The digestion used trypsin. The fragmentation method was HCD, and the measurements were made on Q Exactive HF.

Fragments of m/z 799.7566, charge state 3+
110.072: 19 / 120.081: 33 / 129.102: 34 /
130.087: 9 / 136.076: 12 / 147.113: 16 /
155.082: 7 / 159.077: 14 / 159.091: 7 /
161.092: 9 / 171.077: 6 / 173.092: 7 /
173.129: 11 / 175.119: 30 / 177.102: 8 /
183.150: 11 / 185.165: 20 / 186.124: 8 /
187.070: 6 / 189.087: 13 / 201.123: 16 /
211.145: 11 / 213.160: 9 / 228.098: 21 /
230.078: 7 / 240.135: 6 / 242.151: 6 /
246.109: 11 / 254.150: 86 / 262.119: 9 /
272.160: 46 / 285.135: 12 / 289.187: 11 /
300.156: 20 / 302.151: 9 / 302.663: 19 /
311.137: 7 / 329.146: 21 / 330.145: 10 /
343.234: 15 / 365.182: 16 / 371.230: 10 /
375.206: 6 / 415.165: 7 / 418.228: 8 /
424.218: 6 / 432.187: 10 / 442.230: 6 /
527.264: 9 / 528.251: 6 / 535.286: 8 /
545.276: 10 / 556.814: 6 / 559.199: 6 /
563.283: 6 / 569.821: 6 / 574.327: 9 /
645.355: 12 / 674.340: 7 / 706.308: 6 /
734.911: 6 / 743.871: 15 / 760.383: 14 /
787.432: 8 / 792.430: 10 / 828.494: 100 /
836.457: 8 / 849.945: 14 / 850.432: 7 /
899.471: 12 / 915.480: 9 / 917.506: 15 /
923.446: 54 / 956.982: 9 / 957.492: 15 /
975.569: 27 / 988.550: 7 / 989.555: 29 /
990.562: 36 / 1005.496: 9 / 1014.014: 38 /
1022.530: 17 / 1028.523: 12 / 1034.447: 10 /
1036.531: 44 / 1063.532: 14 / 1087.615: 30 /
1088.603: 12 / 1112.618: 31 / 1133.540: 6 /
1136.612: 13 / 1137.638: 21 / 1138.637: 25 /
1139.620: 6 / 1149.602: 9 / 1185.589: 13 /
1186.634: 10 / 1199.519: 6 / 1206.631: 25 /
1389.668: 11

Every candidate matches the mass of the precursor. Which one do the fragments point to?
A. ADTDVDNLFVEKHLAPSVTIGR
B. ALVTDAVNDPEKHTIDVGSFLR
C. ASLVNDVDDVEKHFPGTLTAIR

Option C: ASLVNDVDDVEKHFPGTLTAIR.

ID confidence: very high
Assigned peaks: 110.072 immonium H, 120.081 immonium F, 159.077 b2, 175.119 y1, 254.150 b3-H2O, 272.160 b3, 302.151 int FPG, 329.146 int VND, 343.234 a4, 371.230 b4, 442.230 int LVND, 556.814 y10(2+), 734.911 y13(2+), 792.430 y14(2+), 828.494 y8, 849.945 y15(2+), 899.471 y16(2+), 956.982 y17(2+), 957.492 y17(2+) isotope, 975.569 y9, 1005.496 y18-NH3(2+), 1014.014 y18(2+), 1063.532 y19(2+), 1112.618 y10